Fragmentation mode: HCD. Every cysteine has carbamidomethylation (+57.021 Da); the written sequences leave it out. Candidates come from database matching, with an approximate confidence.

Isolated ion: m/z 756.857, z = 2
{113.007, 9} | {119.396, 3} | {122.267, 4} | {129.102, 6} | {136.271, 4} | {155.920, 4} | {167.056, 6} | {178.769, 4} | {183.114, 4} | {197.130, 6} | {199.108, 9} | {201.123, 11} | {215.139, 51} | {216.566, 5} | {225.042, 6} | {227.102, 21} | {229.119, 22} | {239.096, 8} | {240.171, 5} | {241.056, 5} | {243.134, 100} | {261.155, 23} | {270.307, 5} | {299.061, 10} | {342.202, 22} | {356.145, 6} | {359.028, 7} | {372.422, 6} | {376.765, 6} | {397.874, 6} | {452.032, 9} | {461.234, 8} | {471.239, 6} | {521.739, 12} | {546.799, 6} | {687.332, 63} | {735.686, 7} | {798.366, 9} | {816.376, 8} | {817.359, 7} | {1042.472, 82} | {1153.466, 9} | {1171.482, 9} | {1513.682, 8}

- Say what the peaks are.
  261.155 [y(2)] | 461.234 [y(4)] | 687.332 [y(6)] | 816.376 [y(7)] | 1042.472 [y(9)] | 521.739 [y(9)++] | 243.134 [b(2)] | 342.202 [b(3)] | 471.239 [b(4)] | 129.102 [y(1)-H2O] | 798.366 [y(7)-H2O] | 215.139 [a(2)] | 199.108 [int EP-CO] | 201.123 [int EV-CO] | 227.102 [int EP] | 229.119 [int EV] | 356.145 [int EPE]

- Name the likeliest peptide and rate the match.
  LEVEPEEPEAENK (confidence 0.99)

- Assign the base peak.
  The signal at m/z 243.134 corresponds to b(2), namely the first 2 residues (LE), charge 1+.

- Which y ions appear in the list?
  y2, y4, y6, y7 and y9.